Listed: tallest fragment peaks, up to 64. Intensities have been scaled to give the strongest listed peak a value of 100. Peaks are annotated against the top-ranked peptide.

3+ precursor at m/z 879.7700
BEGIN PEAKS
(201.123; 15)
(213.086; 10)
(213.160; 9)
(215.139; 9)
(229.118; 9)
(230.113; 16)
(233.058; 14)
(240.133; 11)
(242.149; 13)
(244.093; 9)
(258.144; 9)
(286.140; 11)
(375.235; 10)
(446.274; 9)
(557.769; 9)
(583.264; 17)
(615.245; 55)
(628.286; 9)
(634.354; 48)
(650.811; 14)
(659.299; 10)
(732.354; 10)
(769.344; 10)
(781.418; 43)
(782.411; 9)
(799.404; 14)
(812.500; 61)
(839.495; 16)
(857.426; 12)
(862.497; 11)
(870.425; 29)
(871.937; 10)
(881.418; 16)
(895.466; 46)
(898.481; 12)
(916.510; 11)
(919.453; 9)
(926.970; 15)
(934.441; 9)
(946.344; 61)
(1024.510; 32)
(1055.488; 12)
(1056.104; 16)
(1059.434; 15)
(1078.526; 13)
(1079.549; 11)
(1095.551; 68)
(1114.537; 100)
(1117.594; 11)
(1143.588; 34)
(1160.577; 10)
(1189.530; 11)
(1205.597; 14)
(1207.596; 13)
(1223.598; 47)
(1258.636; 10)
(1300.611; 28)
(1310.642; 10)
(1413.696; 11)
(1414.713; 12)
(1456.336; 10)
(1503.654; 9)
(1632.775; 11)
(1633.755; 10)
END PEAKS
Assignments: 375.235 -> y3 +TVR, 446.274 -> y4 +A, 634.354 -> y6 +ST, 781.418 -> y7 +F, 895.466 -> y8 +N, 1024.510 -> y9 +E, 1095.551 -> y10 +A, 1223.598 -> y11 +Q, 919.453 -> y16^2, 201.123 -> b2 +LS, 799.404 -> b7, 898.481 -> b8 +V, 1114.537 -> b10 +TD, 557.769 -> b10^2, 1300.611 -> b11 +W, 650.811 -> b11^2, 1413.696 -> b12 +L, 1078.526 -> y10-NH3, 1205.597 -> y11-H2O, 229.118 -> int(EV), 242.149 -> int(LQ), 244.093 -> int(EN)
Assignment: LSSRPEEVTDWLQAENFSTATVR via the M+1 peak
Posterior probability: 0.90
Modified residues: none; Elemental formula: C114H178N32O40; Cleavages seen: 13 of 22; Species: Homo sapiens; Residues whose order the peaks leave open: L1-S2, S3-E7, T9-D10, S18-T19, T21-R23

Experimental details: Taxon: Homo sapiens. Conditions of this sample: material: colon mucosa biopsy (sigmoid); clinical group: ulcerative colitis (non-inflamed tissue); method: nanoLC C18, Q Exactive Plus, positive DDA, label-free. For digestion, trypsin was used. MS/MS fragmentation: HCD.